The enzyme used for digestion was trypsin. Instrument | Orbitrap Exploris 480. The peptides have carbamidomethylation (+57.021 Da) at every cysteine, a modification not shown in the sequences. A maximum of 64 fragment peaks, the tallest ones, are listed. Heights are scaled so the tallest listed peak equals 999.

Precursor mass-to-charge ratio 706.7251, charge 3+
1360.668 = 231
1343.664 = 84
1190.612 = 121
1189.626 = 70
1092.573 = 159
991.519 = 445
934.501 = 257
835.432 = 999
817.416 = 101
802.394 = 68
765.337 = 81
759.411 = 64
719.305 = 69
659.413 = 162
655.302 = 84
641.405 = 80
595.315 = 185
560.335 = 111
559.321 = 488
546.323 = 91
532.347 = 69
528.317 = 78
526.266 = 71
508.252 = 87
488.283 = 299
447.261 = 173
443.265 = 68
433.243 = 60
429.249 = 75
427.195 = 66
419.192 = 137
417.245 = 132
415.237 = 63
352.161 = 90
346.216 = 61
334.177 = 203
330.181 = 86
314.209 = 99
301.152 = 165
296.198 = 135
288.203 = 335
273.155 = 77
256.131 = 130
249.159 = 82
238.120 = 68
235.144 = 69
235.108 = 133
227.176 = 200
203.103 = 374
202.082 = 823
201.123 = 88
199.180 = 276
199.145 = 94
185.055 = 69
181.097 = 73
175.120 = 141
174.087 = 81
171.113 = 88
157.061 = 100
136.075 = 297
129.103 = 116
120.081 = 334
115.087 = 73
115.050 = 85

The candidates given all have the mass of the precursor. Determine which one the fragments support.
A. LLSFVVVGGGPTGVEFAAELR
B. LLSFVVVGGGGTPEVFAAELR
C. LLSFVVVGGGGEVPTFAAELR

A, LLSFVVVGGGPTGVEFAAELR. Matched b and y ions stand at 15 for A, 13 for B and 12 for C.

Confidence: 0.99
Matched peaks: 115.05: GG internal, 120.08: Imm-F, 175.12: y1, 199.15: VV internal, 199.18: a2, 201.12: LS internal, 227.18: b2, 235.11: SF internal, 238.12: GPT-18 internal, 256.13: GPT internal, 288.20: y2, 296.20: b3-18, 314.21: b3, 334.18: SFV internal, 417.25: y3, 419.19: EFAA internal, 433.24: SFVV internal, 443.27: b4-18, 447.26: LSFV internal, 488.28: y4, 559.32: y5, 595.32: y11^2, 641.41: b6-18, 659.41: b6, 817.42: y7-18, 835.43: y7, 934.50: y8, 991.52: y9, 1092.57: y10, 1189.63: y11, 1343.66: y14-17, 1360.67: y14